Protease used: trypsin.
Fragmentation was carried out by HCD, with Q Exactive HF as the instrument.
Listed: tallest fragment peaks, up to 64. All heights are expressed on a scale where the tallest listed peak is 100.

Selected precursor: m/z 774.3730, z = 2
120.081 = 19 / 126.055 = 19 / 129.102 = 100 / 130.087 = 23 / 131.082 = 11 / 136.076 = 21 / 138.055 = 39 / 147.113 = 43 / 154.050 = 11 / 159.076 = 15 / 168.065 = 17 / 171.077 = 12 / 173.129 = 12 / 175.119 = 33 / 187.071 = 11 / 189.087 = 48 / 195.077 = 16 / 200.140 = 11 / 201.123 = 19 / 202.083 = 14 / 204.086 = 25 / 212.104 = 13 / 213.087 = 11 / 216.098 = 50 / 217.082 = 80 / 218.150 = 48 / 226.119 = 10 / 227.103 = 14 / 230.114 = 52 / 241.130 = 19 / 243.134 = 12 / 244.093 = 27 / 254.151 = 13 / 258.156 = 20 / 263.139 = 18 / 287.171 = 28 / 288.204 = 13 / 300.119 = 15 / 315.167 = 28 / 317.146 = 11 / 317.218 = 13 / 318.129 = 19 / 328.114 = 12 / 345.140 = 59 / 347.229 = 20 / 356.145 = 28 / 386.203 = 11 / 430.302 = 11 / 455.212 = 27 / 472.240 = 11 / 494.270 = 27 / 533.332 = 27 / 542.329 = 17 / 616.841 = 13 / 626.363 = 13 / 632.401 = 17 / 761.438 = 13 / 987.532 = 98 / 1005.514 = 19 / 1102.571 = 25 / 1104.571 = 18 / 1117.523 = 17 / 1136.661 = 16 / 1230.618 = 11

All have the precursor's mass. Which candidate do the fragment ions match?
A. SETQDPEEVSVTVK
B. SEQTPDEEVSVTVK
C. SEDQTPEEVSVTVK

A = SETQDPEEVSVTVK. The b and y ions that match come to 11 for A, 9 for B and 8 for C.

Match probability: 0.99
Labelled peaks: y1-H2O+ at 129.102, y1-NH3+ at 130.087, y1+ at 147.113, a2+ at 189.087, b2+ at 217.082, b3-H2O+ at 300.119, b3+ at 318.129, internal-TQD at 345.140, y3+ at 347.229, internal-PEE at 356.145, internal-PEEV at 455.212, y9++ at 494.270, y5+ at 533.332, y6+ at 632.401, y7+ at 761.438, y9+ at 987.532, y10+ at 1102.571, y11+ at 1230.618